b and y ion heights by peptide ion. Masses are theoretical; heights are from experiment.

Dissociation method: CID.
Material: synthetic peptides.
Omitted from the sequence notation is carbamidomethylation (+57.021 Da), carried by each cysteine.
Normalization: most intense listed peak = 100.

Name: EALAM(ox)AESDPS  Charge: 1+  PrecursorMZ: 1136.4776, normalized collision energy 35
532.244 6 b5
603.281 6 b6
605.241 1 y6
732.323 16 b7
752.277 2 y7
819.355 5 b8
823.314 2 y8
934.382 100 b9
936.398 3 y9
1031.435 5 b10

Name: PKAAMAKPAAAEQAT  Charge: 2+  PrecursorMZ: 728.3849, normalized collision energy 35
226.155 1 b2
297.192 2 b3
319.161 1 y3
368.229 2 b4
499.270 6 b5
569.308 4 b12^2+
570.307 13 b6
633.337 31 b13^2+
668.856 100 b14^2+
679.858 12 y14^2+
698.402 20 b7
758.368 16 y8
866.492 5 b9
886.463 5 y9
937.529 7 b10
957.500 6 y10
1008.566 9 b11
1088.541 4 y11
1137.609 8 b12
1159.578 3 y12
1230.615 8 y13

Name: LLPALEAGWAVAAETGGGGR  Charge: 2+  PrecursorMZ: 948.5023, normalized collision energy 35
346.183 2 y4
395.265 2 b4
403.205 6 y5
504.252 13 y6
508.349 3 b5
594.791 1 y13^2+
630.310 2 y14^2+
633.295 18 y7
637.392 6 b6
694.831 2 y15^2+
704.332 33 y8
708.429 10 b7
751.373 2 y16^2+
765.451 10 b8
775.369 44 y9
786.892 5 y17^2+
835.418 100 y18^2+
874.438 32 y10
891.960 6 y19^2+
951.530 1 b9
1022.567 21 b10
1121.635 26 b11
1131.554 17 y12
1188.576 28 y13
1192.672 23 b12
1259.613 11 y14
1263.710 12 b13
1388.655 9 y15
1392.752 12 b14
1493.800 5 b15
1501.739 1 y16
1607.843 1 b17
1664.864 1 b18
1669.829 2 y18

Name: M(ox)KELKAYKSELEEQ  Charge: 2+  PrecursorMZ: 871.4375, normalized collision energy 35
276.119 6 y2
405.162 14 y3
440.733 2 b7^2+
518.246 22 y4
612.809 2 y10^2+
646.359 12 b5
647.288 11 y5
669.360 9 b11^2+
717.396 17 b6
734.320 67 y6
797.920 100 y13^2+
862.415 31 y7
880.460 13 b7
1008.555 22 b8
1025.479 29 y8
1095.587 5 b9
1096.516 45 y9
1224.611 29 y10
1337.695 39 y11
1466.737 27 y12
1595.799 4 b13

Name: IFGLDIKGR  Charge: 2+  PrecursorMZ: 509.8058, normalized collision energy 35
175.119 1 y1
232.140 7 y2
237.163 1 y4^2+
261.160 15 b2
294.677 3 y5^2+
318.181 19 b3
351.219 4 y6^2+
360.235 12 y3
379.730 64 y7^2+
431.265 3 b4
453.264 92 y8^2+
473.319 25 y4
546.292 9 b5
588.346 44 y5
659.376 3 b6
701.430 8 y6
758.452 100 y7
905.520 10 y8

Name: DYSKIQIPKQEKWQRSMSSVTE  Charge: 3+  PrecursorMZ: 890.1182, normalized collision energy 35
279.098 2 b2
348.177 2 y3
366.130 4 b3
473.256 4 b8^2+
494.225 6 b4
512.740 2 y9^2+
522.241 2 y5
601.332 5 b10^2+
605.780 1 y10^2+
607.309 15 b5
653.281 1 y6
665.854 5 b11^2+
669.827 5 y11^2+
729.901 12 b12^2+
734.348 5 y12^2+
735.367 12 b6
740.313 5 y7
798.378 38 y13^2+
822.941 7 b13^2+
848.451 31 b7
862.425 12 y14^2+
896.414 5 y8
910.952 60 y15^2+
945.504 5 b8
965.021 9 b15^2+
967.494 24 y16^2+
1008.537 4 b16^2+
1024.473 27 y9
1031.523 32 y17^2+
1073.599 12 b9
1088.065 67 y18^2+
1117.573 8 b18^2+
1152.112 22 y19^2+
1161.089 9 b19^2+
1195.628 19 y20^2+
1201.658 20 b10
1210.552 100 y10
1261.147 9 b21^2+
1330.700 4 b11
1338.647 4 y11
1467.690 2 y12
1595.748 2 y13

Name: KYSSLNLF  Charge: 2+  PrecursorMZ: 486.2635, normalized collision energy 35
166.086 34 y1
279.170 14 y2
292.166 5 b2
347.182 2 b6^2+
379.198 5 b3
393.213 8 y3
403.724 36 b7^2+
466.230 3 b4
506.297 2 y4
579.314 16 b5
593.329 3 y5
680.361 3 y6
693.357 36 b6
806.441 100 b7

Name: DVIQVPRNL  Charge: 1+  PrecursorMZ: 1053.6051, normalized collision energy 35
328.187 1 b3
456.245 3 b4
499.299 11 y4
555.314 3 b5
598.367 4 y5
726.426 3 y6
808.468 11 b7
839.510 4 y7
922.510 9 b8
938.578 100 y8

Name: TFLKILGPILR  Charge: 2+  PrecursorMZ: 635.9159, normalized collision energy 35
249.123 13 b2
288.203 2 y2
362.207 11 b3
387.250 1 b7^2+
401.287 1 y3
455.316 17 y8^2+
490.302 11 b4
492.318 3 b9^2+
498.340 25 y4
511.858 26 y9^2+
555.361 91 y5
585.392 19 y10^2+
603.386 36 b5
668.445 100 y6
716.471 33 b6
773.492 10 b7
781.529 93 y7
909.624 23 y8
983.629 2 b9
1022.708 10 y9
1096.713 17 b10

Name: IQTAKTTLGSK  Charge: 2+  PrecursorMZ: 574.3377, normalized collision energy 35
242.150 16 b2
291.166 6 y3
343.198 8 b3
367.724 4 y7^2+
403.243 4 y8^2+
404.250 6 y4
414.235 6 b4
429.258 4 b8^2+
453.766 31 y9^2+
457.769 6 b9^2+
501.285 22 b10^2+
505.298 10 y5
517.796 27 y10^2+
542.330 69 b5
606.346 20 y6
643.377 4 b6
734.441 27 y7
744.425 4 b7
805.478 22 y8
857.509 8 b8
906.525 100 y9
914.531 4 b9
1001.563 12 b10
1034.584 2 y10

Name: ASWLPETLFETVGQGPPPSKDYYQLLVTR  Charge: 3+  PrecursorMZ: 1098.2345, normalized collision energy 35
345.156 2 b3
458.240 3 b4
790.428 2 y13^2+
838.954 7 y14^2+
867.465 15 y15^2+
892.525 1 y7
898.467 2 b8
931.494 2 y16^2+
960.005 11 y17^2+
1009.539 4 y18^2+
1045.535 3 b9
1055.588 2 y8
1060.063 5 y19^2+
1062.044 2 b20^2+
1124.584 5 y20^2+
1198.118 11 y21^2+
1201.089 1 b22^2+
1254.660 4 y22^2+
1305.184 5 y23^2+
1346.650 1 b24^2+
1369.705 3 y24^2+
1374.694 1 b12
1418.232 100 y25^2+
1474.774 6 y26^2+
1559.774 2 b14

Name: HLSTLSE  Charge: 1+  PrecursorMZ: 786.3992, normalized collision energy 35
235.092 2 y2
251.150 33 b2
338.182 8 b3
348.177 3 y3
439.230 14 b4
449.224 2 y4
536.256 17 y5
552.314 100 b5
639.346 51 b6
649.340 7 y6